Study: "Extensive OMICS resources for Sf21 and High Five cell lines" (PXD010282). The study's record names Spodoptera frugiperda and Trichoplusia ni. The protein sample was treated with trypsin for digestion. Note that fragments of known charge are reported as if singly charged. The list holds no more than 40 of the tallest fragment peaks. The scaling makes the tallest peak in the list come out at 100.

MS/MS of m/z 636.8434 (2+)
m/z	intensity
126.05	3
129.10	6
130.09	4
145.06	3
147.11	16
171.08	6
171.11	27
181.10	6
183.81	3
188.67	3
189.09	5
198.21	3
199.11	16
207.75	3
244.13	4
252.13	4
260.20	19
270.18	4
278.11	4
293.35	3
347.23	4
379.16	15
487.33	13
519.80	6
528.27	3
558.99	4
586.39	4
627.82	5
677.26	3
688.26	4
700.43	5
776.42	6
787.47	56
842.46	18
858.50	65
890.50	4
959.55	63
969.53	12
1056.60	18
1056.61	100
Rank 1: ESPTASNVNILK
Posterior probability: 99%
Mods: none | Cleavages seen: 9 of 11 | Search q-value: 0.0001 | Observed mass: 1271.672 Da
Fragment matches:
129.10,y1-H2O
130.09,y1-NH3
147.11,y1
171.11,internal-PT-CO
181.10,internal-PT-H2O
189.09,a2
199.11,internal-PT
260.20,y2
487.33,y4
519.80,y10-H2O²⁺
586.39,y5
700.43,y6
787.47,y7
858.50,y8
959.55,y9
1056.61,y10